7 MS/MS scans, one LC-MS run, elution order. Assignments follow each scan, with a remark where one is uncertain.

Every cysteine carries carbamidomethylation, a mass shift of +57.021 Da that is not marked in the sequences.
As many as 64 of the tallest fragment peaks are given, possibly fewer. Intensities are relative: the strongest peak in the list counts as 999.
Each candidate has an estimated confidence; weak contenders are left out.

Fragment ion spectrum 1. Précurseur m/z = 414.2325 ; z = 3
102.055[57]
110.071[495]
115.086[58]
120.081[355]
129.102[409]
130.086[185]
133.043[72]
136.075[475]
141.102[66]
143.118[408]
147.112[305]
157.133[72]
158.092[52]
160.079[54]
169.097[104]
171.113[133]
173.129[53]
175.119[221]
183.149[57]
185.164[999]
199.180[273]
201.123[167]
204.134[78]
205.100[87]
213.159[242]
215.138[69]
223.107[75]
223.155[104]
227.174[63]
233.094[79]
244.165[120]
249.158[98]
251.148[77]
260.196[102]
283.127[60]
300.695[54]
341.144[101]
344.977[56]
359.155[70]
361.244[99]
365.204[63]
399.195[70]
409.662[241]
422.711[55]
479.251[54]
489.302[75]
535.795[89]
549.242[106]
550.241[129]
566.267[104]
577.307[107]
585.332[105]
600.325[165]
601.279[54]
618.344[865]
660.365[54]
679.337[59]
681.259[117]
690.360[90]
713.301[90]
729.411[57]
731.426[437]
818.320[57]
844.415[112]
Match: AVLIDKDQNPK, high, 99%
Assignments: 129.102 y1-H2O; 143.118 a2; 147.112 y1; 130.086 y1-NH3; 171.113 b2; 244.165 y2; 844.415 y7; 585.332 y10++; 535.795 y9++; 422.711 y7++; 479.251 y8++

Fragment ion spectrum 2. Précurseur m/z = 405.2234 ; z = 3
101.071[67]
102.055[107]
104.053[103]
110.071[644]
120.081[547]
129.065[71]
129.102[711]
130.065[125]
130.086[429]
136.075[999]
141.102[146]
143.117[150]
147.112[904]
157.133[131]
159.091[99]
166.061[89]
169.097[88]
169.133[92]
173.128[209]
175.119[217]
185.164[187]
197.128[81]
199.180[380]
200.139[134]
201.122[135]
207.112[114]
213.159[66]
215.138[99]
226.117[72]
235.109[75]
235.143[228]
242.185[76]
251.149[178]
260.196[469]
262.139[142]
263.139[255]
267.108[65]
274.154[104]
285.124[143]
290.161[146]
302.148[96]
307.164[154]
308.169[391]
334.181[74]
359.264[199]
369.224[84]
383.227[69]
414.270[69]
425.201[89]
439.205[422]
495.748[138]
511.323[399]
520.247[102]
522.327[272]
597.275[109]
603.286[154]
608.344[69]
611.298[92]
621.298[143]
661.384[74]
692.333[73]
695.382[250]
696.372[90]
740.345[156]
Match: GLHPDTAYVIK, high, 99%
Assignments: 136.075 imm. Y; 147.112 y1; 129.102 y1-H2O; 110.071 imm. H; 260.196 y2; 130.086 y1-NH3; 308.169 b3; 522.327 y4; 263.139 internal-YV; 235.143 internal-YV-CO; 359.264 y3; 185.164 internal-VI-CO; 251.149 internal-LH; 603.286 b6-H2O; 143.117 a2; 290.161 b3-H2O; 621.298 b6; 207.112 internal-AY-CO; 520.247 b5; 302.148 b6-H2O++; 242.185 y2-H2O; 235.109 internal-AY; 692.333 b7; 213.159 internal-VI

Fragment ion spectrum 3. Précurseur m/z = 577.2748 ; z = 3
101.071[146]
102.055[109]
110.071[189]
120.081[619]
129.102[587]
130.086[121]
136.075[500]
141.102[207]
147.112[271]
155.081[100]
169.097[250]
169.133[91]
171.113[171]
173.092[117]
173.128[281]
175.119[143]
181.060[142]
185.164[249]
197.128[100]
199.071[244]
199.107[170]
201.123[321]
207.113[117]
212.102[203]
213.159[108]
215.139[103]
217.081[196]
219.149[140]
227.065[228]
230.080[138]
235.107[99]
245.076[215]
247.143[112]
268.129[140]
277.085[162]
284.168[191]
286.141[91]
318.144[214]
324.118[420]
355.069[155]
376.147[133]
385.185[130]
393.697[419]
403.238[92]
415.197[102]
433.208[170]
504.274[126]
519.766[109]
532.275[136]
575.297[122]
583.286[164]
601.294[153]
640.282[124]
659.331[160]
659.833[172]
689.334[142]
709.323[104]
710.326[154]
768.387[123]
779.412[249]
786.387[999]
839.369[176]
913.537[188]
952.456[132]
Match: EDPAPTSFVPNAGYHK, fairly high, 90%
Assignments: 786.387 y7; 120.081 imm. F; 129.102 y1-H2O; 136.075 imm. Y; 324.118 b3-H2O; 393.697 y7++; 147.112 y1; 227.065 b2-H2O; 245.076 b2; 217.081 a2; 284.168 y2; 110.071 imm. H; 659.833 y12++ isotope; 433.208 internal-PTSF; 659.331 y12++; 601.294 internal-PAPTSF; 689.334 y6; 268.129 internal-PTS-H2O; 532.275 internal-PTSFV; 385.185 y7-NH3++; 640.282 internal-PNAGYH; 575.297 y5; 130.086 y1-NH3; 102.055 a1; 286.141 internal-PTS

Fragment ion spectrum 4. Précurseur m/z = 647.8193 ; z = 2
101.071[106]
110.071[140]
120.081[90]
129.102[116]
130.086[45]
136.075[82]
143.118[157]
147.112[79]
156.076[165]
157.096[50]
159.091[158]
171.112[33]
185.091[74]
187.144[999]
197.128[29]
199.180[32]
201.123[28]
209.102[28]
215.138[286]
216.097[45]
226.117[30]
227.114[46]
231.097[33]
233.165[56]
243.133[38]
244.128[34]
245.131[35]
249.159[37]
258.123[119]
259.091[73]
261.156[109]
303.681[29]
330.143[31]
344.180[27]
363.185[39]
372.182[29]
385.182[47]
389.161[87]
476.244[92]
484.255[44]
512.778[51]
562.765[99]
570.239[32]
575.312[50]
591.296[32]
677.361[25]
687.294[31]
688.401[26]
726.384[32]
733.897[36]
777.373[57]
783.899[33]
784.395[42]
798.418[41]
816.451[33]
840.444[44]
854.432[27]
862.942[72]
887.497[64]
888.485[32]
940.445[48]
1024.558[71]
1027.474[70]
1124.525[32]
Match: GIPSYWIDSEK, high, 99%
Assignments: 159.091 imm. W; 143.118 a2; 129.102 y1-H2O; 562.765 y9++; 136.075 imm. Y; 147.112 y1; 1027.474 y8; 777.373 y6; 940.445 y7; 130.086 y1-NH3; 363.185 y3; 171.112 b2; 591.296 y5; 1124.525 y9
Apparently also in the isolation window: TLEELDTIHAQIVSQNK/3 at m/z 647.01, with 215.138 b2; 261.156 y2; 344.180 b3; 476.244 y4; 575.312 y5; 688.401 y6; 816.451 y7; 887.497 y8

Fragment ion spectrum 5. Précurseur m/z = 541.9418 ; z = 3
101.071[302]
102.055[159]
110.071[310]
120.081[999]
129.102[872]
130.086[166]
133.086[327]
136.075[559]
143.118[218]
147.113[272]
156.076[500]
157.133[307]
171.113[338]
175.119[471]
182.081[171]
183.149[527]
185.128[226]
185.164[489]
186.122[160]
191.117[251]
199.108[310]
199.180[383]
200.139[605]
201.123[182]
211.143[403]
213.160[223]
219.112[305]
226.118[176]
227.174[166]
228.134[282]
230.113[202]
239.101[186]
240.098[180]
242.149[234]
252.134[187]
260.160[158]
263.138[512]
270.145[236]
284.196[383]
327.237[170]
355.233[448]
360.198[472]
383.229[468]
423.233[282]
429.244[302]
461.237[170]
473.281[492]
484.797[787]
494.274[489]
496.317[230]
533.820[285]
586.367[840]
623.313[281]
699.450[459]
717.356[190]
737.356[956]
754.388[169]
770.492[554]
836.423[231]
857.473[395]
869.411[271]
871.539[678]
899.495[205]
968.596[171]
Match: FAIEQQAVNEATFR, high, 99%
Assignments: 120.081 imm. F; 737.356 y6; 494.274 y4; 175.119 y1; 219.112 b2; 101.071 imm. Q; 423.233 y3; 623.313 y5; 191.117 a2; 836.423 y7; 717.356 b6; 461.237 b4; 102.055 imm. E
Apparently also in the isolation window: LPTAILIGQR/2 at m/z 541.34, with 211.143 b2; 360.198 y3; 383.229 b4; 473.281 y4; 586.367 y5; 699.450 y6; 871.539 y8

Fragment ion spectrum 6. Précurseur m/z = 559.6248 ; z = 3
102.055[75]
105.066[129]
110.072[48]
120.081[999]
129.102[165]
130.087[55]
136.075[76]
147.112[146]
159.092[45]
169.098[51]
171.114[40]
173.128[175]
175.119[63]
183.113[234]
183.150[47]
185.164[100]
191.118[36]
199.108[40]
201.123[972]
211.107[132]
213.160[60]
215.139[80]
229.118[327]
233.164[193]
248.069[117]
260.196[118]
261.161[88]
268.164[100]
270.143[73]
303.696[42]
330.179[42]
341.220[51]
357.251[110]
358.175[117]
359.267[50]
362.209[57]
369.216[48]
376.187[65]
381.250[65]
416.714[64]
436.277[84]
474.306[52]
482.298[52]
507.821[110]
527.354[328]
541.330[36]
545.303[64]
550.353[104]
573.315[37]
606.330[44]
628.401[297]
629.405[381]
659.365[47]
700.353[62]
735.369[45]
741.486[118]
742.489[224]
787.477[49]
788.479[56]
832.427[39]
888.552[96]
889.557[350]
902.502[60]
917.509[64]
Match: SCLVESVDEELLKR, low, 60%; TVADQGMQRAEVMIK, very low, 5%; something else, very low, 35%
Different peptides fit this precursor.
Assignments under the best match: 248.069 b2; 102.055 imm. E; 175.119 y1; 902.502 y7; 787.477 y6

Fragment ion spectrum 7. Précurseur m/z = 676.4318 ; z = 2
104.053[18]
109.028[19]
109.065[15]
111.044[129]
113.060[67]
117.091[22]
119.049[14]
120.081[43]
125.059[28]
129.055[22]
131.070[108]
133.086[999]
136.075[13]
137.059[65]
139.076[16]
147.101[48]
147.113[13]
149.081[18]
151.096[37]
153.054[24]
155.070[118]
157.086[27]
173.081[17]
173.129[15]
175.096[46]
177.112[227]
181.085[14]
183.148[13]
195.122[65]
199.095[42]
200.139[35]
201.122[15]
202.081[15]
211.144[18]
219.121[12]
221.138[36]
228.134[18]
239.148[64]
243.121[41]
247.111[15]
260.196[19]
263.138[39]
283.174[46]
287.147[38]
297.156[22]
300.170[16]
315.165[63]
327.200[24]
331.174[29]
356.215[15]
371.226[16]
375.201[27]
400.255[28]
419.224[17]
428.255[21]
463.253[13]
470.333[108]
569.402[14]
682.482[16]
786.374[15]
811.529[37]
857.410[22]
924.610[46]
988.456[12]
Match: ISNILELVPIIK, fairly high, 90%
Assignments: 470.333 y4; 315.165 b3; 924.610 y8; 811.529 y7; 400.255 a4; 297.156 b3-H2O; 428.255 b4; 260.196 y2; 682.482 y6; 173.129 a2; 201.122 b2; 569.402 y5; 147.113 y1

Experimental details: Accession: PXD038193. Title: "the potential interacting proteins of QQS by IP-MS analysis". Organism(s): Arabidopsis thaliana. Experimental condition: material: anthers; time: flower stage 12-15; genotype: wild type; extract: anti-FLAG immunoprecipitation. enzyme=trypsin. Data were collected with HCD fragmentation on LTQ.